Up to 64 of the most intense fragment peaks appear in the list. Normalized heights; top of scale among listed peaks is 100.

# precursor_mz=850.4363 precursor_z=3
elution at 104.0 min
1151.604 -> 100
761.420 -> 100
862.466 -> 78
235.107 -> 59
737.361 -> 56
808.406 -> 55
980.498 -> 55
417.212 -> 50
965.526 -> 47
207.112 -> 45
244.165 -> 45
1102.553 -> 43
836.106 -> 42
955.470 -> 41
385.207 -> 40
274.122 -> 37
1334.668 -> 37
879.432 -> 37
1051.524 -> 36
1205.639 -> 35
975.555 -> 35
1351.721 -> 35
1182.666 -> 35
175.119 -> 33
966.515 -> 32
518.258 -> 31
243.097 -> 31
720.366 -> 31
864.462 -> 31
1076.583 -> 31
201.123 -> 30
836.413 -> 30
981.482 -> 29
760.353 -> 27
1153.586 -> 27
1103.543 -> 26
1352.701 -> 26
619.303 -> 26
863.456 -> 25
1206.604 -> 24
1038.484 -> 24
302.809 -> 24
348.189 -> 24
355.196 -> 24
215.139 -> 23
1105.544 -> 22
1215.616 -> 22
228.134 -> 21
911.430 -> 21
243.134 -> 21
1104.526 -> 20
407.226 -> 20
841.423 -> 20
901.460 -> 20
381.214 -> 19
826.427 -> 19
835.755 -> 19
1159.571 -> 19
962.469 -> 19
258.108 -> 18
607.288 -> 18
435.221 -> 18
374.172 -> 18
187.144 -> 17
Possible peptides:
* (+26.02)-TDVNKIEEFLEETLTPEKYPK | 50%
Identified fragments:
y_2: 244.165
y_3: 407.226
y_6: 761.420
y_6(2+): 381.214
y_7: 862.466
y_8: 975.555
y_9: 1076.583
y_10: 1205.639
y_11: 1334.668
b_2: 243.097
b_7: 826.427
b_8: 955.470
b_9: 1102.553
b_10: 1215.616
b_12(2+): 737.361
b_19(2+): 1153.586
b_7-H2O: 808.406
int. PEK: 355.196
int. PEKY: 518.258

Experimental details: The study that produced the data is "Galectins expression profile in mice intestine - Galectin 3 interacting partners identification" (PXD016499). The sample was prepared from Mus musculus. Experimental condition: strain: C57BL/6; material: jejunum enterocytes. The protein sample was treated with trypsin for digestion. Fragmentation method: HCD.